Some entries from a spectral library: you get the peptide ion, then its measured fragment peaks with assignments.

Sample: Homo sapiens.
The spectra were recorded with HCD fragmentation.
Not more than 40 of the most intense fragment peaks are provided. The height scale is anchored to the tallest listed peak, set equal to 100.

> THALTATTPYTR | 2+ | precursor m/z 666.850
110.072 13 imm H
129.102 5
147.112 4
166.061 10
167.093 19
175.119 9 y1
195.088 29
204.078 3
209.103 11 internal-HA
211.119 10 a2
221.103 7 b2-H2O
222.087 18
239.114 100 b2
242.149 4
266.126 3
292.139 7 b3-H2O
304.176 4
310.149 65 b3
350.182 5
357.176 8
359.029 12
395.242 3 a4
423.236 9 b4
425.203 5
506.272 3 b5-H2O
519.256 11 y4-NH3
536.285 9 y4
616.326 6 y11++
637.331 6 y5
640.329 4
738.379 15 y6
809.415 25 y7
866.441 5
910.463 54 y8
979.523 4
1005.528 3 y9-H2O
1023.546 50 y9
1050.560 7
1076.573 5 y10-H2O
1094.584 88 y10
Confidence in the match: 99%